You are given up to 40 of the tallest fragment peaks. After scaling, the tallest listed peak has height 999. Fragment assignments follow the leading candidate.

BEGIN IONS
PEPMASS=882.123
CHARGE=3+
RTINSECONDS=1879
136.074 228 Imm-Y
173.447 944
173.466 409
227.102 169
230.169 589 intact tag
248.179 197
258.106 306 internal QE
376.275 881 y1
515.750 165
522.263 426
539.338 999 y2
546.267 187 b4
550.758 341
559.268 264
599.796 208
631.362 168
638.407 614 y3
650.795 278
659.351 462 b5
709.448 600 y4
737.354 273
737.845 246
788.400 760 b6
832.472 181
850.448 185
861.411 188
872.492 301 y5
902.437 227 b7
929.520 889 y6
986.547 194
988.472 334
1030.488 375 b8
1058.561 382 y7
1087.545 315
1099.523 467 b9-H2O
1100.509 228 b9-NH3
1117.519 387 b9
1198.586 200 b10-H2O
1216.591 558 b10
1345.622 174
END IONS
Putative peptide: [TMT6plex]-DSGGIENQSVQELEGYAVYK[TMT6plex] (confidence 0.99)
PTMs: a TMT 6/10/11-plex tag on the N-terminus and a TMT 6/10/11-plex tag on K20; Formula: C110[13C]8H184N26[15N]2O40; Calculated mass: 2643.3434 Da; Cleavages seen: 14 of 19; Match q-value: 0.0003; Observed mass: 2643.347 Da

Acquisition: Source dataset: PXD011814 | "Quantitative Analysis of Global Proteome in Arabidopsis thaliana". The material is from Arabidopsis thaliana. Conditions of this sample: material: seedling. The proteins were cleaved with trypsin. Instrument and fragmentation method: Q Exactive, HCD.